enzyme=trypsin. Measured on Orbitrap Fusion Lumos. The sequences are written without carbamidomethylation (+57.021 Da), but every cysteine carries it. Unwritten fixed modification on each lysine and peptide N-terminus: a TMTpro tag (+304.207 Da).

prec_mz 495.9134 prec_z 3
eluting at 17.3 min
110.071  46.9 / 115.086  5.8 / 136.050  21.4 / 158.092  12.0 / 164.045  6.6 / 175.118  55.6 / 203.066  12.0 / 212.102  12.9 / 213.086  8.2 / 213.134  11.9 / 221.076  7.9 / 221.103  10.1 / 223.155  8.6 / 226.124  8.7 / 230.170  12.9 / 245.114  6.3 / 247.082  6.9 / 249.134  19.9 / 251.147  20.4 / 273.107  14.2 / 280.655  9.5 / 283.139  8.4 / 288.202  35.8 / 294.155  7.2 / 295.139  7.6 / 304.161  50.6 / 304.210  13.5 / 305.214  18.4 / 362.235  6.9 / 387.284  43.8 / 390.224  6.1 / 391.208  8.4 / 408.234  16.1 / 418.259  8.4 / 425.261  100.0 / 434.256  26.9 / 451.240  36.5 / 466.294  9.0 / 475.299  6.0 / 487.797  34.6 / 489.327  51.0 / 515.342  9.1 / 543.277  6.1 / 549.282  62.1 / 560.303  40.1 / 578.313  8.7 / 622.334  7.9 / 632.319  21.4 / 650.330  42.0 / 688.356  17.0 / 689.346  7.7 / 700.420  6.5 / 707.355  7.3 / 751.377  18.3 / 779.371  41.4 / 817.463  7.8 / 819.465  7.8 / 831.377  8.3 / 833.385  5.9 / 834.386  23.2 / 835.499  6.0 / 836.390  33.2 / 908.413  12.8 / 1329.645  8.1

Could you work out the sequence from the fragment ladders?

Precursor m/z = 495.9134, charge = 3+, neutral mass = 1484.718 Da.

y series | from C-terminus | start H2O + H+ (19.018):
y1 175.118: +156.100 = R
y2 288.202: +113.084 = L/I
y3 425.261: +137.059 = H
y4 578.313: +153.052 = H(+15.99)
y5 707.355: +129.042 = E
y6 836.390: +129.035 = E
Subtract the last y ion from the whole peptide (MH+): 649.34 = a gap (residues unknown)

Here is the b series, read from the N-terminus and starting from a proton (1.007):
b1 434.256: +433.249 = E with the terminal +304.21
b2 549.282: +115.026 = D
b3 650.330: +101.048 = T
b4 779.371: +129.041 = E
b5 908.413: +129.042 = E

So the match is EDTEEH[Oxidation]HLR, and its mass works out to 1484.718 Da. The mass differences alone cannot distinguish L from I.

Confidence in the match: 0.90
Peaks accounted for: 110.07 [imm(H)], 158.09 [y1-NH3], 175.12 [y1], 213.13 [y3 2+], 223.16 [internal HL-CO], 251.15 [internal HL], 288.20 [y2], 305.21 [whole tag], 408.23 [y3-NH3], 425.26 [y3], 434.26 [b1], 549.28 [b2], 560.30 [y4-H2O], 578.31 [y4], 622.33 [a3], 632.32 [b3-H2O], 650.33 [b3], 689.35 [y5-H2O], 707.36 [y5], 751.38 [a4], 779.37 [b4], 836.39 [y6], 908.41 [b5]